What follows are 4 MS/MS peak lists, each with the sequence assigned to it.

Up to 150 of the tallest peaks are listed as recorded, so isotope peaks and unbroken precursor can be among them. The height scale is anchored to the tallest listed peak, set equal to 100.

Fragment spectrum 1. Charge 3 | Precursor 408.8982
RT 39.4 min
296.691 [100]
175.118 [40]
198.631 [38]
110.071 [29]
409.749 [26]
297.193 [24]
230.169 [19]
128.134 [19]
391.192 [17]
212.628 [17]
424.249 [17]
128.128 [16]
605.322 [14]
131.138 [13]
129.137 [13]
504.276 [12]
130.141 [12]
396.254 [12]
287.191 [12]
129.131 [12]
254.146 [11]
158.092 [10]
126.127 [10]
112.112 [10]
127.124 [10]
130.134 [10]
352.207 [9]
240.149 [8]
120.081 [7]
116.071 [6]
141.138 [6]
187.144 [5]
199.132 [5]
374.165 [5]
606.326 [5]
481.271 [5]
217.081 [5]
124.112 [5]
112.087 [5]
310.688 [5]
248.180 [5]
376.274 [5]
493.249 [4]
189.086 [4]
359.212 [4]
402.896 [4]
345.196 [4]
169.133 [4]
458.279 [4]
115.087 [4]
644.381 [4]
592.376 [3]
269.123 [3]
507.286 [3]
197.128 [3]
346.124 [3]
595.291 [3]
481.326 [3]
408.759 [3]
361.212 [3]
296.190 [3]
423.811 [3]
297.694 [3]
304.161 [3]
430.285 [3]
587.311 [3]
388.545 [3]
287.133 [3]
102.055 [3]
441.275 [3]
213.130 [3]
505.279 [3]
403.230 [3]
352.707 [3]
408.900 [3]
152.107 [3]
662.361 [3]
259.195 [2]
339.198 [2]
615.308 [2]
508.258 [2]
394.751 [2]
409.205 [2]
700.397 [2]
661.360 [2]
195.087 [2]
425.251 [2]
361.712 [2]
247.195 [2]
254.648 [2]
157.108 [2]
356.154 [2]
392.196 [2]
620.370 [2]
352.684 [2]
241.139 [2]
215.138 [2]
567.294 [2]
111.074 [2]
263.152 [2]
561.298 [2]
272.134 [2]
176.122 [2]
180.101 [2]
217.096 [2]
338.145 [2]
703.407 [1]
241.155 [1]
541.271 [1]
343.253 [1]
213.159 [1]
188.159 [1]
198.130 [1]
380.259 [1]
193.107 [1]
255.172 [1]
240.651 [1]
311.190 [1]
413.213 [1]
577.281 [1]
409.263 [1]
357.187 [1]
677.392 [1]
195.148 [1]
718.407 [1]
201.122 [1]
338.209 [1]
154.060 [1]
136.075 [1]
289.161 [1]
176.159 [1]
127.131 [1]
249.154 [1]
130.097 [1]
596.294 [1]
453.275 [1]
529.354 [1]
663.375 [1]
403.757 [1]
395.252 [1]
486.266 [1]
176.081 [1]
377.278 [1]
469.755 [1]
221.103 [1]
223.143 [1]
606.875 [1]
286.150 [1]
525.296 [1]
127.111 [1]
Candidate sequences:
1. [+229.1629]-GHT[-18.0106]LTLSER | fairly high, 90%
Calculated monoisotopic mass: 1223.6825 Da
Share of listed intensity explained: 50%
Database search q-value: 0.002
Labelled peaks: 102.055 is imm E | 110.071 is imm H | 111.074 is imm H isotope | 112.087 is imm R-NH3 | 126.127 is tag reporter | 127.124 is tag reporter | 127.131 is tag reporter | 128.128 is tag reporter | 128.134 is tag reporter | 129.131 is tag reporter | 129.137 is tag reporter | 130.134 is tag reporter | 130.141 is tag reporter | 131.138 is tag reporter | 157.108 is y(1)-H2O | 158.092 is y(1)-NH3 | 175.118 is y(1) | 176.122 is y(1) isotope | 212.628 is b(2)^2 | 213.130 is b(2)^2 isotope | 230.169 is cleaved tag | 254.146 is b(3)^2 | 254.648 is b(3)^2 isotope | 259.195 is a(1) | 286.150 is y(2)-H2O | 287.133 is y(2)-NH3 | 287.191 is b(1) | 304.161 is y(2) | 310.688 is b(4)^2 | 311.190 is b(4)^2 isotope | 352.207 is b(5)-H2O^2 | 352.707 is b(5)-H2O^2 isotope | 361.212 is b(5)^2 | 361.712 is b(5)^2 isotope | 374.165 is y(3)-NH3 | 391.192 is y(3) | 392.196 is y(3) isotope | 396.254 is a(2) | 402.896 is prec-H2O^3 | 403.230 is prec-H2O^3 isotope | 408.900 is prec^3 | 424.249 is b(2) | 425.251 is b(2) isotope | 469.755 is y(8)^2 | 486.266 is y(4)-H2O | 504.276 is y(4) | 505.279 is y(4) isotope | 507.286 is b(3) | 587.311 is y(5)-H2O | 592.376 is a(4) | 605.322 is y(5) | 606.326 is y(5) isotope | 620.370 is b(4) | 700.397 is y(6)-H2O | 703.407 is b(5)-H2O | 718.407 is y(6)

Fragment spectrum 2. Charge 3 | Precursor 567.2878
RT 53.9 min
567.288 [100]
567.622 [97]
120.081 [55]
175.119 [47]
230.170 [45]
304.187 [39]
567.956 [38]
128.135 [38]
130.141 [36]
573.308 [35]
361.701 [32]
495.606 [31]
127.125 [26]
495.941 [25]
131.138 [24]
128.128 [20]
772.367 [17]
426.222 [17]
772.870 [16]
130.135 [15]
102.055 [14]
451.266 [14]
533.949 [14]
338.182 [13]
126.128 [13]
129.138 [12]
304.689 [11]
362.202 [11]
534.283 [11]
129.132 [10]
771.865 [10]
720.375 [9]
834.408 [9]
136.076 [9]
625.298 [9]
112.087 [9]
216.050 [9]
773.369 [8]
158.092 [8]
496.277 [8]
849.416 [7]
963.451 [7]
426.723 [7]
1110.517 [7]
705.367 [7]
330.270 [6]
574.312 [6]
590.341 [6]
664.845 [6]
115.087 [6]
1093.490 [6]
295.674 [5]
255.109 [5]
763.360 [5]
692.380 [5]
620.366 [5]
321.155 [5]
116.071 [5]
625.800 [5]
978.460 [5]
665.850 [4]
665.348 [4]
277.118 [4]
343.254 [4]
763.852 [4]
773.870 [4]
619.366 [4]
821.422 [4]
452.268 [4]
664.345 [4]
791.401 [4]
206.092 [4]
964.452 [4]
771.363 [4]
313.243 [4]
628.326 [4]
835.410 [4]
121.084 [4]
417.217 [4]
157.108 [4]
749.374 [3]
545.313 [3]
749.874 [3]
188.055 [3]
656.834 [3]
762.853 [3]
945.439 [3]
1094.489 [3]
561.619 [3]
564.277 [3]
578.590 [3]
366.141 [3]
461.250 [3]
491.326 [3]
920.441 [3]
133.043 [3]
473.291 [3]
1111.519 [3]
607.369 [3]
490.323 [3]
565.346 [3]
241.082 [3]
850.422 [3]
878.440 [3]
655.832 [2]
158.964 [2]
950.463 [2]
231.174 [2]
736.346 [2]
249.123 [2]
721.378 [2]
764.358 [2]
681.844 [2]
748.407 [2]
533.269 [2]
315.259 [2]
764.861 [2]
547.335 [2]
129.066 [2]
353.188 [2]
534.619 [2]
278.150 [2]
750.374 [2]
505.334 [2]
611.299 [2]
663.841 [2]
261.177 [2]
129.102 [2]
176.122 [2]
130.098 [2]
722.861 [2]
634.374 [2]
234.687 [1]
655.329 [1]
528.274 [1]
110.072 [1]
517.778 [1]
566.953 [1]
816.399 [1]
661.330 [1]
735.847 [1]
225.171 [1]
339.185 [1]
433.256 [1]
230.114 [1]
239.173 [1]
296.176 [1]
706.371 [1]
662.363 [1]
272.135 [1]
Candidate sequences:
1. [+229.1629]-DK[+100.0160]FEEDRIYR | fairly high, 90%
Calculated monoisotopic mass: 1698.8416 Da
Share of listed intensity explained: 73%
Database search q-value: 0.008
Labelled peaks: 102.055 is imm E | 112.087 is imm R-NH3 | 120.081 is imm F | 121.084 is imm F isotope | 126.128 is tag reporter | 127.125 is tag reporter | 128.128 is tag reporter | 128.135 is tag reporter | 129.132 is tag reporter | 129.138 is tag reporter | 130.135 is tag reporter | 130.141 is tag reporter | 131.138 is tag reporter | 136.076 is imm Y | 157.108 is y(1)-H2O | 158.092 is y(1)-NH3 | 175.119 is y(1) | 176.122 is y(1) isotope | 230.170 is cleaved tag | 231.174 is cleaved tag isotope | 249.123 is FE-CO internal | 272.135 is DR internal | 277.118 is FE internal | 278.150 is b(2)-H2O^2 | 295.674 is y(4)-NH3^2 | 296.176 is y(4)-NH3^2 isotope | 304.187 is y(4)^2 | 304.689 is y(4)^2 isotope | 321.155 is y(2)-NH3 | 338.182 is y(2) | 339.185 is y(2) isotope | 353.188 is y(5)-NH3^2 | 361.701 is y(5)^2 | 362.202 is y(5)^2 isotope | 417.217 is y(6)-H2O^2 | 426.222 is y(6)^2 | 426.723 is y(6)^2 isotope | 433.256 is y(3)-H2O | 451.266 is y(3) | 452.268 is y(3) isotope | 545.313 is a(2) | 564.277 is y(8)^2 | 567.288 is prec^3 | 567.622 is prec^3 isotope | 567.956 is prec^3 2nd isotope | 573.308 is b(2) | 574.312 is b(2) isotope | 590.341 is y(4)-NH3 | 607.369 is y(4) | 625.298 is b(7)^2 | 625.800 is b(7)^2 isotope | 681.844 is b(8)^2 | 692.380 is a(3) | 705.367 is y(5)-NH3 | 706.371 is y(5)-NH3 isotope | 720.375 is b(3) | 721.378 is b(3) isotope | 821.422 is a(4) | 834.408 is y(6)-NH3 | 835.410 is y(6)-NH3 isotope | 849.416 is b(4) | 850.422 is prec^2 | 950.463 is a(5) | 963.451 is y(7)-NH3 | 964.452 is y(7)-NH3 isotope | 978.460 is b(5) | 1093.490 is b(6) | 1094.489 is b(6) isotope | 1110.517 is y(8)-NH3 | 1111.519 is y(8)-NH3 isotope

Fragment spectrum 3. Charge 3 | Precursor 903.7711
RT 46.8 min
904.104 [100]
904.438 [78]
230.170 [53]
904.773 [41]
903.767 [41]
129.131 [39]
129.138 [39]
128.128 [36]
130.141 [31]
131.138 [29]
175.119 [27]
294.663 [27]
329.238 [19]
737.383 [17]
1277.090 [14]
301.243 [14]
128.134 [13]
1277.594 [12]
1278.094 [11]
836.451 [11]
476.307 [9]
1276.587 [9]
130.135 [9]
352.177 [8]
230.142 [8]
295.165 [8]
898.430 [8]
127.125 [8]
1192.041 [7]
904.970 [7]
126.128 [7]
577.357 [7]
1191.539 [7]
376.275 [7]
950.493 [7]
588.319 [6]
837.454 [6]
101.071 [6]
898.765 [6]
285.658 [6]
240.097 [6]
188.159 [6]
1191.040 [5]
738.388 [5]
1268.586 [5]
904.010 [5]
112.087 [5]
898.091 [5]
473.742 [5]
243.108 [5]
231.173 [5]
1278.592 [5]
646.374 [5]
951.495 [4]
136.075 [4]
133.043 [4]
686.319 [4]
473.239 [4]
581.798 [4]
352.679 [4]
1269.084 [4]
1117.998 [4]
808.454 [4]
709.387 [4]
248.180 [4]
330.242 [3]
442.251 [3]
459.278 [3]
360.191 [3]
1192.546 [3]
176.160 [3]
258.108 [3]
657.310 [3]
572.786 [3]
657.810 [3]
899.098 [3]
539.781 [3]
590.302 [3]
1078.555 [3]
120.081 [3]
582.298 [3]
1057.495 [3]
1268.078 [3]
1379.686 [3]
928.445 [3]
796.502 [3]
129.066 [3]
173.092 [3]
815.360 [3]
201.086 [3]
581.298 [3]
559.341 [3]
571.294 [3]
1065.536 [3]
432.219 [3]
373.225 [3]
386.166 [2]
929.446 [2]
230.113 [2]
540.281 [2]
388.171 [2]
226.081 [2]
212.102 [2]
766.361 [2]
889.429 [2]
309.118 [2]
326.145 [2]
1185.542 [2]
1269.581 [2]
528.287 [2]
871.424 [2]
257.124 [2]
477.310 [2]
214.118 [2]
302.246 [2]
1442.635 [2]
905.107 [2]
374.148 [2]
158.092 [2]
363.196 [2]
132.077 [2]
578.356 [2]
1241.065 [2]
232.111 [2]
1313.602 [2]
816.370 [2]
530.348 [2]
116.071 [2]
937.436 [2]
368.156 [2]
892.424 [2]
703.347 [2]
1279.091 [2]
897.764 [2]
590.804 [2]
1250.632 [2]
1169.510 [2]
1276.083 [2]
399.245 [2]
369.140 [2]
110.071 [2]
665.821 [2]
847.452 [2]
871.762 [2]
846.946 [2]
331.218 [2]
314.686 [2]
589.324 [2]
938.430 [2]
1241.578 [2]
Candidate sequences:
1. [+229.1629]-VFTC[+57.0215]VNQTAEQQELEDEQRR | high, 99%
Calculated monoisotopic mass: 2708.3027 Da
Share of listed intensity explained: 82%
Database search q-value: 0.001
Labelled peaks: 101.071 is imm Q | 112.087 is imm R-NH3 | 120.081 is imm F | 126.128 is tag reporter | 127.125 is tag reporter | 128.128 is tag reporter | 128.134 is tag reporter | 129.131 is tag reporter | 129.138 is tag reporter | 130.135 is tag reporter | 130.141 is tag reporter | 131.138 is tag reporter | 133.043 is imm C(cam) | 158.092 is y(1)-NH3 | 173.092 is TA internal | 175.119 is y(1) | 201.086 is AE internal | 212.102 is QT-H2O internal | 214.118 is VN internal | 230.113 is QT internal | 230.142 is y(3)^2 | 230.170 is cleaved tag | 231.173 is cleaved tag isotope | 240.097 is EQ-H2O internal | 243.108 is NQ internal | 257.124 is QQ internal | 258.108 is EQ internal | 285.658 is y(4)-H2O^2 | 294.663 is y(4)^2 | 295.165 is y(4)^2 isotope | 301.243 is a(1) | 302.246 is a(1) isotope | 329.238 is b(1) | 330.242 is b(1) isotope | 331.218 is y(2) | 352.177 is y(5)^2 | 352.679 is y(5)^2 isotope | 368.156 is EQQ-H2O internal | 374.148 is C[+57.0215]VN internal | 386.166 is EQQ internal | 442.251 is y(3)-NH3 | 459.278 is y(3) | 473.239 is y(7)^2 | 473.742 is y(7)^2 isotope | 476.307 is b(2) | 477.310 is b(2) isotope | 559.341 is b(3)-H2O | 571.294 is y(4)-NH3 | 577.357 is b(3) | 578.356 is b(3) isotope | 588.319 is y(4) | 589.324 is y(4) isotope | 657.310 is y(10)-NH3^2 | 657.810 is y(10)-NH3^2 isotope | 665.821 is y(10)^2 | 686.319 is y(5)-NH3 | 703.347 is y(5) | 709.387 is a(4) | 737.383 is b(4) | 738.388 is b(4) isotope | 808.454 is a(5) | 815.360 is y(6)-NH3 | 816.370 is y(6)-NH3 isotope | 836.451 is b(5) | 837.454 is b(5) isotope | 897.764 is prec-H2O^3 | 898.091 is prec-NH3^3 | 898.430 is prec-NH3^3 isotope | 898.765 is prec-NH3^3 2nd isotope | 899.098 is prec-NH3^3 3rd isotope | 903.767 is prec^3 | 904.104 is prec^3 isotope | 904.438 is prec^3 2nd isotope | 904.773 is prec^3 3rd isotope | 928.445 is y(7)-NH3 | 929.446 is y(7)-NH3 isotope | 937.436 is y(15)^2 | 950.493 is b(6) | 951.495 is b(6) isotope | 1057.495 is y(8)-NH3 | 1078.555 is b(7) | 1185.542 is y(9)-NH3 | 1191.040 is y(19)^2 | 1191.539 is y(19)^2 isotope | 1192.041 is y(19)^2 2nd isotope | 1192.546 is y(19)^2 3rd isotope | 1250.632 is b(9) | 1313.602 is y(10)-NH3 | 1379.686 is b(10) | 1442.635 is y(11)-NH3

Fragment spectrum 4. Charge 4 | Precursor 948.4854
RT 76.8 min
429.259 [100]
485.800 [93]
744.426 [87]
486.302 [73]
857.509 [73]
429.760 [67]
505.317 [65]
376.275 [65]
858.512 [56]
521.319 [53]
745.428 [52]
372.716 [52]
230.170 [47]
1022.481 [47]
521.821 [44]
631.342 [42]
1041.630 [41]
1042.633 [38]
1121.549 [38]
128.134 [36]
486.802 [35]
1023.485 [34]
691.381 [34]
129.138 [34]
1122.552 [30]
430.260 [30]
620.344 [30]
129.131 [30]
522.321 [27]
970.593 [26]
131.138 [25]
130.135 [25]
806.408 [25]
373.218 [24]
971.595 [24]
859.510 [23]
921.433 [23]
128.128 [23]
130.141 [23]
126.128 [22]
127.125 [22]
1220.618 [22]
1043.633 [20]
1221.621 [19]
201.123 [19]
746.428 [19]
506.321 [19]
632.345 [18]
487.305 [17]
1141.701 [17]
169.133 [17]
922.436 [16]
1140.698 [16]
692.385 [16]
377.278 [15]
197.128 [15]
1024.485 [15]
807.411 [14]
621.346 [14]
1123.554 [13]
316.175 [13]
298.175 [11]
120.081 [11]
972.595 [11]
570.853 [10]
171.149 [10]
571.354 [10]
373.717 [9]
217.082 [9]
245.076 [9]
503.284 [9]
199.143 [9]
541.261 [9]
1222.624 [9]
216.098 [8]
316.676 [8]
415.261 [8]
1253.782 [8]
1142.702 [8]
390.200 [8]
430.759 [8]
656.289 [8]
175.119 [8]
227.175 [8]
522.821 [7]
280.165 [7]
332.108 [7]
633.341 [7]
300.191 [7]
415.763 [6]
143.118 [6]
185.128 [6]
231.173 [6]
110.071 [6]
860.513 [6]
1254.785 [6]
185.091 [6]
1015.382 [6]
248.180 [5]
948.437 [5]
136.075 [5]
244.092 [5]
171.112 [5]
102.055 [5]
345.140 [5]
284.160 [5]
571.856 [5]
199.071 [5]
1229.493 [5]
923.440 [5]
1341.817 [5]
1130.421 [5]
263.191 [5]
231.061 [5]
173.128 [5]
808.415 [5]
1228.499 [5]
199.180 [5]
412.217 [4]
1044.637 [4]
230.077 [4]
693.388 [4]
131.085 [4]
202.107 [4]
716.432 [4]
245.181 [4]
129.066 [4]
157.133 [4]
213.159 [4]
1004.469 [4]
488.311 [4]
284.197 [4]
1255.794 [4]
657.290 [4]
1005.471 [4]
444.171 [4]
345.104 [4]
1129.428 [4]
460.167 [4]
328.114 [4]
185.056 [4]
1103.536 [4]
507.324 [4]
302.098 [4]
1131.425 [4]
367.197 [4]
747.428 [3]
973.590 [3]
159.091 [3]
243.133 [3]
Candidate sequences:
1. [+229.1629]-C[+57.0215]LQLILAVLSPVTNEDEDDNVVVTDDADEK[+229.1629] isolated at M+3 | fairly high, 90%
Calculated monoisotopic mass: 3786.9127 Da
Share of listed intensity explained: 69%
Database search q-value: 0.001
Labelled peaks: 102.055 is imm E | 126.128 is tag reporter | 127.125 is tag reporter | 128.128 is tag reporter | 128.134 is tag reporter | 129.131 is tag reporter | 129.138 is tag reporter | 130.135 is tag reporter | 130.141 is tag reporter | 131.138 is tag reporter | 143.118 is AV-CO internal | 157.133 is LA-CO internal | 169.133 is PV-CO internal | 171.112 is AV internal | 171.149 is VV-CO internal | 173.128 is LS-CO internal | 185.091 is SP internal | 185.128 is LA internal | 197.128 is PV internal | 199.071 is TD-H2O internal | 199.143 is VV internal | 199.180 is LI-CO internal | 201.123 is LS internal | 213.159 is VL internal | 216.098 is TN internal | 217.082 is TD internal | 227.175 is LI internal | 230.077 is DN internal | 230.170 is cleaved tag | 231.061 is DD internal | 231.173 is cleaved tag isotope | 244.092 is NE internal | 245.076 is ED internal | 280.165 is LSP-H2O internal | 284.160 is SPV internal | 284.197 is LAV internal | 298.175 is LSP internal | 300.191 is VLS internal | 302.098 is DDA internal | 332.108 is TDD internal | 345.104 is DDN internal | 345.140 is TNE internal | 376.275 is y(1) | 377.278 is y(1) isotope | 390.200 is b(1) | 412.217 is PVTN internal | 444.171 is DDNV internal | 460.167 is TNED internal | 487.305 is y(2)-H2O | 488.311 is y(2)-H2O isotope | 503.284 is b(2) | 505.317 is y(2) | 506.321 is y(2) isotope | 507.324 is y(2) 2nd isotope | 541.261 is PVTNE internal | 620.344 is y(3) | 621.346 is y(3) isotope | 631.342 is b(3) | 632.345 is b(3) isotope | 656.289 is PVTNED internal | 657.290 is PVTNED internal isotope | 691.381 is y(4) | 692.385 is y(4) isotope | 693.388 is y(4) 2nd isotope | 716.432 is a(4) | 744.426 is b(4) | 745.428 is b(4) isotope | 746.428 is b(4) 2nd isotope | 747.428 is b(4) 3rd isotope | 806.408 is y(5) | 807.411 is y(5) isotope | 808.415 is y(5) 2nd isotope | 857.509 is b(5) | 858.512 is b(5) isotope | 859.510 is b(5) 2nd isotope | 860.513 is b(5) 3rd isotope | 921.433 is y(6) | 922.436 is y(6) isotope | 923.440 is y(6) 2nd isotope | 970.593 is b(6) | 971.595 is b(6) isotope | 972.595 is b(6) 2nd isotope | 973.590 is b(6) 3rd isotope | 1004.469 is y(7)-H2O | 1005.471 is y(7)-H2O isotope | 1022.481 is y(7) | 1023.485 is y(7) isotope | 1024.485 is y(7) 2nd isotope | 1041.630 is b(7) | 1042.633 is b(7) isotope | 1043.633 is b(7) 2nd isotope | 1044.637 is b(7) 3rd isotope | 1103.536 is y(8)-H2O | 1121.549 is y(8) | 1122.552 is y(8) isotope | 1123.554 is y(8) 2nd isotope | 1140.698 is b(8) | 1141.701 is b(8) isotope | 1142.702 is b(8) 2nd isotope | 1220.618 is y(9) | 1221.621 is y(9) isotope | 1222.624 is y(9) 2nd isotope | 1253.782 is b(9) | 1254.785 is b(9) isotope | 1255.794 is b(9) 2nd isotope

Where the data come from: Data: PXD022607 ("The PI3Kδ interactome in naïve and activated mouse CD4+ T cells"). The sample was obtained from Mus musculus. The sample: material: CD4+ T cell blasts; extract: streptavidin affinity purification; mixed: p110δ-AviTag vs control pull-down, unstimulated vs TCR-stimulated. The digesting enzyme was trypsin. MS/MS on Q Exactive Plus, fragmentation by HCD.